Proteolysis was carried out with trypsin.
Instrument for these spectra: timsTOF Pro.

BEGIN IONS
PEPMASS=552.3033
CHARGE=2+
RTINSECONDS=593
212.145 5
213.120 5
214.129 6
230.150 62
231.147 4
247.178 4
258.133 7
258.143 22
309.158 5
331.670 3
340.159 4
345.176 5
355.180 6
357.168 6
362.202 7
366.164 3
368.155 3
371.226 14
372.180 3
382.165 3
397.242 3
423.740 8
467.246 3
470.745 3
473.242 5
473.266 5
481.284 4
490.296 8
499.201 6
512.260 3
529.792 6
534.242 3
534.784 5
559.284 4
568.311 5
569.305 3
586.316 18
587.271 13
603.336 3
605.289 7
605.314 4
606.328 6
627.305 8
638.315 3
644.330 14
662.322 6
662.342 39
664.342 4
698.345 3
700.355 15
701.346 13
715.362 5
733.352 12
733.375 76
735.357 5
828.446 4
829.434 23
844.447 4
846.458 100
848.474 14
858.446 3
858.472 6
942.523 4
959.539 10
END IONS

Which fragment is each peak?
230.150 [a2] | 258.143 [b2] | 331.670 [y6++] | 345.176 [y3-NH3] | 362.202 [y3] | 371.226 [b3] | 423.740 [y8++] | 470.745 [b9-NH3++] | 473.266 [y4-NH3] | 481.284 [b5-H2O] | 490.296 [y4] | 605.314 [y5] | 644.330 [y6-H2O] | 662.342 [y6] | 715.362 [y7-H2O] | 733.375 [y7] | 828.446 [y8-H2O] | 829.434 [y8-NH3] | 846.458 [y8] | 942.523 [y9-NH3] | 959.539 [y9]

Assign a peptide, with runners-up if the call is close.
(cam)-SILAGDKTNK (85%)

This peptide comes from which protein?
Serine/threonine-protein kinase PAK 1 (Pak1, P35465), residues 57 to 66.

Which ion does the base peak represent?
Ion: y8. m/z: 846.458. Corresponds to the last 8 residues (LAGDKTNK), charge 1+.